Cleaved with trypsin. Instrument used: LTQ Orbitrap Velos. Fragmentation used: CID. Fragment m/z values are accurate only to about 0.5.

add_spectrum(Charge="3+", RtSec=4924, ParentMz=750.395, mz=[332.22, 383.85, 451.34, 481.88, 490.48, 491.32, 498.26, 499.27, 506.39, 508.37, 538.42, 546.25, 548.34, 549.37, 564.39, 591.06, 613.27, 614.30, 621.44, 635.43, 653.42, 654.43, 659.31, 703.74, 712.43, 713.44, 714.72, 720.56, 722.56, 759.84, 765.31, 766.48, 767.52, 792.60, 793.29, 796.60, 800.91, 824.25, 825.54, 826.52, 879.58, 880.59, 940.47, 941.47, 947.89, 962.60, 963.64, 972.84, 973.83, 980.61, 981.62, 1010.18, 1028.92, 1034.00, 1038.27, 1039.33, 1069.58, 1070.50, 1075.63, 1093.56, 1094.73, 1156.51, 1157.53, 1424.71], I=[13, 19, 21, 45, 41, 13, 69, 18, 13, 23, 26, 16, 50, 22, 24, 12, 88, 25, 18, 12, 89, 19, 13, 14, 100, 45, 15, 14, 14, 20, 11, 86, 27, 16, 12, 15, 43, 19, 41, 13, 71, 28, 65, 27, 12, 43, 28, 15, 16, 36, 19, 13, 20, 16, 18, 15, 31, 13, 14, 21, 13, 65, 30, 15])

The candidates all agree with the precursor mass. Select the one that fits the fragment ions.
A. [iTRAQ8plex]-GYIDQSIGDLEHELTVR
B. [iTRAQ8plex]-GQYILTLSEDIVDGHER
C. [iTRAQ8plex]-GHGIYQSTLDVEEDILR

Answer: B

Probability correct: 99%
Peak identities:
b2	490.48
b2+i	491.32
y4	498.26
y4+i	499.27
b8^2	591.06
y5	613.27
y5+i	614.30
b3-H2O or y11^2	635.43
b3	653.42
b3+i	654.43
y6	712.43
y6+i	713.44
b4	766.48
b4+i	767.52
y7	825.54
y7+i	826.52
b5	879.58
y8	940.47
y8+i	941.47
b6-H2O	962.60
b15^2	973.83
b6	980.61
b6+i	981.62
b16^2	1038.27
y9	1069.58
y9+i	1070.50
b7-H2O	1075.63
b7	1093.56
b7+i	1094.73
y10	1156.51
y10+i	1157.53
b10	1424.71